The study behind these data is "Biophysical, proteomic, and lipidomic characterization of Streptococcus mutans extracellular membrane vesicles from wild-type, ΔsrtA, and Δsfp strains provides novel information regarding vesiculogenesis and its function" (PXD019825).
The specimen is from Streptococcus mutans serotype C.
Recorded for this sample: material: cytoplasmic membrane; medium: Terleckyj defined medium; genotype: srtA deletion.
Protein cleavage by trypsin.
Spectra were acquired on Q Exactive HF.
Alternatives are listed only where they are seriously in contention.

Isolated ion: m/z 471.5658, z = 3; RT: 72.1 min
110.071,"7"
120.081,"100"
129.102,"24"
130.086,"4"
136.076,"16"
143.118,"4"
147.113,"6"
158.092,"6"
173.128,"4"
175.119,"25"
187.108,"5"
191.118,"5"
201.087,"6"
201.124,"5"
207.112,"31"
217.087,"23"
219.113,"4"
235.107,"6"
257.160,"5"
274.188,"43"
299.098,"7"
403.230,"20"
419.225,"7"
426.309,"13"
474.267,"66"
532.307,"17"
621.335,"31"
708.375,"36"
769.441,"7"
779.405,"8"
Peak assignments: y1 at 175.12, y2 at 274.19, y3 at 403.23, y4 at 474.27, y5 at 621.34, y7 at 779.41, y1-17 at 158.09, y2-17 at 257.16, a2 at 187.11, internal-FA-28 at 191.12, internal-AE at 201.09, internal-SF-28 at 207.11, internal-FA at 219.11, internal-SF at 235.11, Imm-F at 120.08
Suggested sequence: VDNSFAASFAEVR
Probability correct: 99%
Also possible: n/a
Mods: none
Error: +1.7 ppm
Matched intensity: 67%
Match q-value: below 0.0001
Protein match: VOC family protein (IGS65_000360, A0AAX1K365)
Residues: 32-44
Organism: Streptococcus mutans
Residues whose order the peaks leave open: V1-A6, A7-S8
Likely also present: KAILIDDILNTGK (3+, m/z 471.95): y1 at 147.11, y4 at 419.23, b4 at 426.31, y5 at 532.31, b7 at 769.44